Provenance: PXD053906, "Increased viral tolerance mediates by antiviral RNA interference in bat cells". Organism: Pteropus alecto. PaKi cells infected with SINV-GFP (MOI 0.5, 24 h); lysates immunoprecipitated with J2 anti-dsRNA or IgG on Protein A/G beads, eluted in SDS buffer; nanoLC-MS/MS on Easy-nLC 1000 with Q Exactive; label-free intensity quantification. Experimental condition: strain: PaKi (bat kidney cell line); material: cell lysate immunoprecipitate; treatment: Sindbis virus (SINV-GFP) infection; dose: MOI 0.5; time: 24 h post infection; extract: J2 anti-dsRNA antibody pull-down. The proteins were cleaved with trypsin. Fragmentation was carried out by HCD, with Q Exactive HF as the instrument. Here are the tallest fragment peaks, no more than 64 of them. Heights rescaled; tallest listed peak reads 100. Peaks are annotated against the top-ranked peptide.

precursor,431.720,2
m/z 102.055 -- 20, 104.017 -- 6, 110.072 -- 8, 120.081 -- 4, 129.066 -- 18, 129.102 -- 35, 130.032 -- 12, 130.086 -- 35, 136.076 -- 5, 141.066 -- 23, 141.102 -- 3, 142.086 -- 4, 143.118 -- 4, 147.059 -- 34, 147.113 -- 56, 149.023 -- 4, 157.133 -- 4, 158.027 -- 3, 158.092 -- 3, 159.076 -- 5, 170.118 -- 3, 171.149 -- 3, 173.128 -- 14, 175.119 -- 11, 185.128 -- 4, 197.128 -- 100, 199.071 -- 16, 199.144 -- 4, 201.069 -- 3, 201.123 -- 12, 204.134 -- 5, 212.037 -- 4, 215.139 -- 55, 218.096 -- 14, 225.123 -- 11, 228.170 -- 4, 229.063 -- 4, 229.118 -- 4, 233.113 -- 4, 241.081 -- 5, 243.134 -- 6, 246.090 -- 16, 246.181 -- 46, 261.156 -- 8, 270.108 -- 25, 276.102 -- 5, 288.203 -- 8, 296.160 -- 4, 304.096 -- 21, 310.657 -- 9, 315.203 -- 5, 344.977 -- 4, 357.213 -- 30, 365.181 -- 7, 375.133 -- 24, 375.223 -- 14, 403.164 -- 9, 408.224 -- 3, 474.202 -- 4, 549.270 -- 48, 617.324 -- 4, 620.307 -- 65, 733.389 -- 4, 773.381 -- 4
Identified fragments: y1 147.113, y2 246.181, y3 375.223, y4 549.270, y5 620.307, y5^2 310.657, y6 733.389, b2 243.134, y1-H2O 129.102, y1-NH3 130.086, y2-H2O 228.170, y3-H2O 357.213, b2-H2O 225.123, b3-H2O 296.160, a1 102.055, a2 215.139, int. LA-CO 157.133, int. LA 185.128, int. EV-CO 201.123, int. AC[+71.0371]-CO 218.096, int. EV 229.118, int. AC[+71.0371] 246.090, int. C[+71.0371]E-CO 276.102, int. C[+71.0371]E 304.096, int. AC[+71.0371]E 375.133, int. C[+71.0371]EV 403.164, int. AC[+71.0371]EV 474.202
Interpretation: ELAC[+71.0371]EVK (confidence 90%)
Chemical formula: C36H63N9O13S | Matched intensity: 59% | Backbone bonds with an ion: 6 of 6 | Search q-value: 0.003 | Protein: Myosin-10 (PAL_GLEAN10010236, L5JXR9) | Organism: Pteropus alecto | Order not shown by the fragments: none